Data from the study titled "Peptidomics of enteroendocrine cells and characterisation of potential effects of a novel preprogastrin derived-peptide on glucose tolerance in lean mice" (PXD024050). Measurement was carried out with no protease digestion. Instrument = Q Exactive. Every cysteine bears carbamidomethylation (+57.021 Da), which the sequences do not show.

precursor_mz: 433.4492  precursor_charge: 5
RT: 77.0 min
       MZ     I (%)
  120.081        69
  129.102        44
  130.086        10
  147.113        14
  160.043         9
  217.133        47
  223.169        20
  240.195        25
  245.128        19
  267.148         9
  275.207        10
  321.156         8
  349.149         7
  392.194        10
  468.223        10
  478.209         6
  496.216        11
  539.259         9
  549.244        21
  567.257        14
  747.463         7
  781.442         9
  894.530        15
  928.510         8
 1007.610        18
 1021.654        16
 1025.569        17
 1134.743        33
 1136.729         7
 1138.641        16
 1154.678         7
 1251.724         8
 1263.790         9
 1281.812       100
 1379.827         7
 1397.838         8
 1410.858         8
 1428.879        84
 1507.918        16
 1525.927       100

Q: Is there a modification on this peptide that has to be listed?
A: Nope.

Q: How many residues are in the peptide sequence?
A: Peptide length = 19 residues.

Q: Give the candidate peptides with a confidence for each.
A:
#1 FGSGFAAPFFIVRHQLLKK - 99%

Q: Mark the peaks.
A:
120.081,Imm-F
129.102,y1-H2O
130.086,y1-NH3
147.113,y1
217.133,internal PF-CO
245.128,internal PF
275.207,y2
321.156,a4
349.149,b4
392.194,internal PFF
468.223,a5
478.209,b5-H2O
496.216,b5
539.259,a6
549.244,b6-H2O
567.257,b6
1021.654,y8
1134.743,y9
1281.812,y10
1428.879,y11
1525.927,y12

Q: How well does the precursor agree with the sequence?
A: From the calculated m/z, 433.4503, an error of -2.6 ppm follows.

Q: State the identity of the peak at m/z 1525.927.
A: m/z 1525.927, ion y12, the last 12 residues (PFFIVRHQLLKK), charge 1+.